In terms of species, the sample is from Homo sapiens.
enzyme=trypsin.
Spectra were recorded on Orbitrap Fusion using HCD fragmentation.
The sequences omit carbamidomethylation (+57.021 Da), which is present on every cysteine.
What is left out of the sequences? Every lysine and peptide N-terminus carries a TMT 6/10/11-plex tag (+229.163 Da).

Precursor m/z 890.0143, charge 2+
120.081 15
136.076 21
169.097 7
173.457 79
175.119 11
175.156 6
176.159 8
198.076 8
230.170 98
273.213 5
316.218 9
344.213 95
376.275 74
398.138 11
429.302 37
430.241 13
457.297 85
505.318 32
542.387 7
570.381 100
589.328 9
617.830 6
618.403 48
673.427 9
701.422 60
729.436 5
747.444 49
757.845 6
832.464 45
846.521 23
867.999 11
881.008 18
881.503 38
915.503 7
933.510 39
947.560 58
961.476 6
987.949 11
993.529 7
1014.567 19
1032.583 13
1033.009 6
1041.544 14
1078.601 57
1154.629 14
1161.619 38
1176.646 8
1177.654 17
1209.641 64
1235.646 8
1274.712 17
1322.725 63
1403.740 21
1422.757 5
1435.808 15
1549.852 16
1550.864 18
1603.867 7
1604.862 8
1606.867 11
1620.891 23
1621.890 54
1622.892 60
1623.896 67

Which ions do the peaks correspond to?
- 570.38: b(3)
- 230.17: whole tag
- 344.21: b(1)
- 457.30: b(2)
- 376.28: y(1)
- 1209.64: y(8)
- 1322.73: y(9)
- 701.42: b(4)
- 947.56: y(6)
- 1078.60: y(7)
- 747.44: y(4)
- 618.40: y(3)
- 832.46: b(5)
- 933.51: b(6)
- 881.50: precursor-NH3++
- 1161.62: b(8)
- 429.30: a(2)
- 505.32: y(2)
- 846.52: y(5)
- 1403.74: b(10)
- 1014.57: b(7)-H2O
- 881.01: precursor-H2O++
- 1274.71: b(9)
- 1435.81: y(10)
- 1032.58: b(7)
- 316.22: a(1)
- 673.43: a(4)
- 915.50: b(6)-H2O
- 542.39: a(3)
- 729.44: y(4)-H2O

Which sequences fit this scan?
NILMMTVELEK (confidence 0.99)

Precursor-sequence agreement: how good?
Compared with the calculated m/z (890.0117), the error amounts to +3.0 ppm.

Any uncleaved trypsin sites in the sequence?
There are none.

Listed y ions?
y1, y2, y3, y4, y5, y6, y7, y8, y9 and y10.